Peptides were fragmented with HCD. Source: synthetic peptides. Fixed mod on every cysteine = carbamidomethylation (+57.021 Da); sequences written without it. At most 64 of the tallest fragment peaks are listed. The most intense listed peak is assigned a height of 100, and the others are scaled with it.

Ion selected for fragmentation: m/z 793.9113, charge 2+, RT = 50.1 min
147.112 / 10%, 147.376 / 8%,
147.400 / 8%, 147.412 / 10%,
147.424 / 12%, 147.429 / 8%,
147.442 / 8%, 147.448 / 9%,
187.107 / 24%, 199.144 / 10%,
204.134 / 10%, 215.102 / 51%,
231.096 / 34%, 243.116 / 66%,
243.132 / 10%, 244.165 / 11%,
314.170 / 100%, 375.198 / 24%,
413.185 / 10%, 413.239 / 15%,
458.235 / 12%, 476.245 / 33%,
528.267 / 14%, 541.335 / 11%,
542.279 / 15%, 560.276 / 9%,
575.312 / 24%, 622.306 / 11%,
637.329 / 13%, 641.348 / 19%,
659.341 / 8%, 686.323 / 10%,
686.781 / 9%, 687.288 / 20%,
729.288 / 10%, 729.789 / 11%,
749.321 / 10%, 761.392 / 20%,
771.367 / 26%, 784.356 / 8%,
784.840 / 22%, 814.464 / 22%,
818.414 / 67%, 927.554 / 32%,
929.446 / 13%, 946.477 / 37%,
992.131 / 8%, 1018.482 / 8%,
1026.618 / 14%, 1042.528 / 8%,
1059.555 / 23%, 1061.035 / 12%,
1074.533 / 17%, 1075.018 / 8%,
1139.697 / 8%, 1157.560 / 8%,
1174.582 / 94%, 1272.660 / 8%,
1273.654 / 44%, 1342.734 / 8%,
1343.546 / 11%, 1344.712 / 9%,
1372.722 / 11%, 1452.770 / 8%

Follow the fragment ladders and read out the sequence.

Neutral mass 1585.808 Da (precursor m/z 793.9113, 2+).

The y series is read from the C-terminus and starts from water plus a proton (19.018):
y1 147.112: +128.094 = K
y2 204.134: +57.022 = G
y4 375.198: +171.064 = a gap, perhaps G + N
y5 476.245: +101.047 = T
y6 575.312: +99.067 = V
y7 761.392: +186.080 = W
y8 818.414: +57.022 = G
y9 946.477: +128.063 = Q
y10 1059.555: +113.078 = L/I
y11 1174.582: +115.027 = D
y12 1273.654: +99.072 = V
y13 1372.722: +99.068 = V
From: last y ion; to: whole peptide (MH+); difference: 214.09 = a gap, perhaps D + V

b series (read from the N-terminus; start 1.007, a proton):
b2 215.102: +214.095 = a gap, perhaps D + V
b3 314.170: +99.068 = V
b4 413.239: +99.069 = V
b5 528.267: +115.028 = D
b6 641.348: +113.081 = L/I

Putting the steps together: <214.095>VVDLQGWVT<171.064>GK. This is not a full sequence. Leu and Ile weigh the same, so both are written L.

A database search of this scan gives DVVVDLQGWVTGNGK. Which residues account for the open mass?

DV weighs 214.095, for the gap of 214.095.
GN weighs 171.064, for the gap of 171.064.
Calculated mass 1585.810 Da; observed 1585.808 Da.

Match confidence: 0.99
Matched peaks: {"y(1)": 147.112, "y(2)": 204.134, "y(4)": 375.198, "y(5)": 476.245, "y(6)": 575.312, "y(7)": 761.392, "y(8)": 818.414, "y(9)": 946.477, "y(10)": 1059.555, "y(11)": 1174.582, "y(12)": 1273.654, "y(12)++": 637.329, "y(13)": 1372.722, "b(2)": 215.102, "b(3)": 314.170, "b(4)": 413.239, "b(5)": 528.267, "b(6)": 641.348, "y(5)-H2O": 458.235, "y(9)-NH3": 929.446, "y(10)-NH3": 1042.528, "y(11)-NH3": 1157.560, "a(2)": 187.107, "internal VV": 199.144}